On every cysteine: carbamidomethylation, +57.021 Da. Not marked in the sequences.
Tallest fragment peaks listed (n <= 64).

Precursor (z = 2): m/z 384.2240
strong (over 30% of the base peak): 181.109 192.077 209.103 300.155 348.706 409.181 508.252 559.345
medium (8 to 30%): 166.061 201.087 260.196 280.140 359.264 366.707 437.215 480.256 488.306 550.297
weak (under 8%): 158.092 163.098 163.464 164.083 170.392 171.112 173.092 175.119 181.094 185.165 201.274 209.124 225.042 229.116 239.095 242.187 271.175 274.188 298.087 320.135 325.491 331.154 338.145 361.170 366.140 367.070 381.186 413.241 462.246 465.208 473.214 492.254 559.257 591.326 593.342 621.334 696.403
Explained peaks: y2 +LK 260.196, y3 +V 359.264, y4 +E 488.306, y5 +A 559.345, y6 +H 696.403, y6 2+ 348.706, b2 +AH 209.103, b3 +A 280.140, b4 +E 409.181, b5 +V 508.252, b6 +L 621.334, y2-H2O 242.187, a2 181.109, a4 381.186, a5 480.256, a6 593.342, AE-CO internal 173.092, AE internal 201.087, EV internal 229.116, AEV internal 300.155, HAE-H2O internal 320.135, HAE internal 338.145, AEVL internal 413.241, HAEV internal 437.215
Sequence: AHAEVLK (99%)
Modified residues: none; Formula: C34H58N10O10; Mass error: -0.4 ppm; Share of listed intensity explained: 77%; Bonds covered: 6 of 6; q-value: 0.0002; Order not fixed by the main ion series: none

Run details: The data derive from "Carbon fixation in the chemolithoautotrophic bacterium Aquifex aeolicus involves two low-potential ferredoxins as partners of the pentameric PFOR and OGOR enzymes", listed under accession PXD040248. The sample was taken from Aquifex aeolicus. Protein cleavage by trypsin. The instrument was Q Exactive, and the fragmentation method was HCD.